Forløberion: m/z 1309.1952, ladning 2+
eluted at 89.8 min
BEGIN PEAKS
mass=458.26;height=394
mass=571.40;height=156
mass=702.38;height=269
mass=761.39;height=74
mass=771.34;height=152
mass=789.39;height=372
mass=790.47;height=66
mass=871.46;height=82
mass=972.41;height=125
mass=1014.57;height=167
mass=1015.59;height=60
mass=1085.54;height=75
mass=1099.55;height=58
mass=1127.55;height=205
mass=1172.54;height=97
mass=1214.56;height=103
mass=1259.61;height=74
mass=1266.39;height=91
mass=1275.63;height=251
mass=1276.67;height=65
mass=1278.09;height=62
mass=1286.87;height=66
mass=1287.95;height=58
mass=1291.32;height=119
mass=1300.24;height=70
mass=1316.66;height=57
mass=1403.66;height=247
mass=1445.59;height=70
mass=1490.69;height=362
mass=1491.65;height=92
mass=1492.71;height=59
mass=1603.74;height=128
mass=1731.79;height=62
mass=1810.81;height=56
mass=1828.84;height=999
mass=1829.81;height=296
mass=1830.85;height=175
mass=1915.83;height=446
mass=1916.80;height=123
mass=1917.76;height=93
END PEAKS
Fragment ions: 1828.84 y18; 1915.83 y19; 458.26 b2; 789.39 b5; 1490.69 y15; 1829.81 y18 13C; 702.38 b4; 1403.66 y14; 1127.55 b8; 1014.57 b7; 571.40 b3; 771.34 b5-H2O; 1603.74 y16; 972.41 y9; 1916.80 y19 13C; 1214.56 b9; 1172.54 y11; 1491.65 y15 13C; 871.46 y8; 1085.54 y10; 1259.61 y12; 761.39 a5; 1445.59 b12; 1300.24 prec-H2O²⁺; 790.47 b5 13C; 1731.79 y17; 1015.59 b7 13C; 1099.55 a8; 1316.66 y13; 1810.81 y18-H2O
Potential peptides:
- (tmt)-LDIMSPQLSSGSSLTSQAAEPLR	very high
Formula: C108[13C]4H190N29[15N]O39S
Mass error: +4.8 ppm
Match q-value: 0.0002
Protein match: Thyroid hormone receptor interactor 11 (Trip11, B2RY51)
Neutral mass: 2616.376 Da
Order taken from the database: L1-D2, S16-R23

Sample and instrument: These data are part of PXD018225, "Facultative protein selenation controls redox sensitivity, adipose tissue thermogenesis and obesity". The sample was obtained from Mus musculus. Proteolysis: trypsin. Instrument and fragmentation method: LTQ Orbitrap Velos, CID. The fragment scans are low resolution (about ±0.5 m/z).